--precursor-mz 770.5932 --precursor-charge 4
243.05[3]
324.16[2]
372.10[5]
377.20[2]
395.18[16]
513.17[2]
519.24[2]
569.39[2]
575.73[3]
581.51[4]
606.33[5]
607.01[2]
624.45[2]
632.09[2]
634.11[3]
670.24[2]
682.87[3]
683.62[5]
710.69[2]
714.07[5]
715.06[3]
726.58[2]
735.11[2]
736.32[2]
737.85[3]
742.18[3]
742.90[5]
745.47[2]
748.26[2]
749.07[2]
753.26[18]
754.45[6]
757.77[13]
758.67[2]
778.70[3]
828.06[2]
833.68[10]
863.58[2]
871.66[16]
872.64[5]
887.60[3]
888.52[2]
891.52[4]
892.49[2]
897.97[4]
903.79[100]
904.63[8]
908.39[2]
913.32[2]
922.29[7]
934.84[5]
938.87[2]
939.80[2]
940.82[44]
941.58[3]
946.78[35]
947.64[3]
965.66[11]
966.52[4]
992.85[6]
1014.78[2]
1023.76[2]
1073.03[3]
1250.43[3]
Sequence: NQEPLPKEDVSTWEC[Carbamidomethyl]TKEDC[Carbamidomethyl]NGWTR [almost certain, 99%]
Modified residues: carbamidomethylation on C15 and carbamidomethylation on C20; Chemical formula: C129H195N37O47S2; Monoisotopic mass: 3078.3447 Da; Mass error: -0.3 ppm; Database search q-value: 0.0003; Organism: Bacillus subtilis
What each peak is:
  903.79 y22+++
  940.82 y23-H2O+++ or y23-NH3+++
  946.78 y23+++
  395.18 b7-H2O++
  871.66 y13++
  965.66 y15++
  833.68 y20+++
  372.10 b3
  243.05 b2
  908.39 y7

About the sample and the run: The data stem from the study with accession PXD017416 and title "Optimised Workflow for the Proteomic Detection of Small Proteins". The sample was obtained from Bacillus subtilis subsp. subtilis str. 168. Conditions of this sample: strain: 168 trp+; material: cells (intracellular proteins); extract: Arg-C digest; method: LTQ Orbitrap Elite, CID. The experiment used CID for fragmentation. MS2 resolution: low (0.5 m/z tolerance).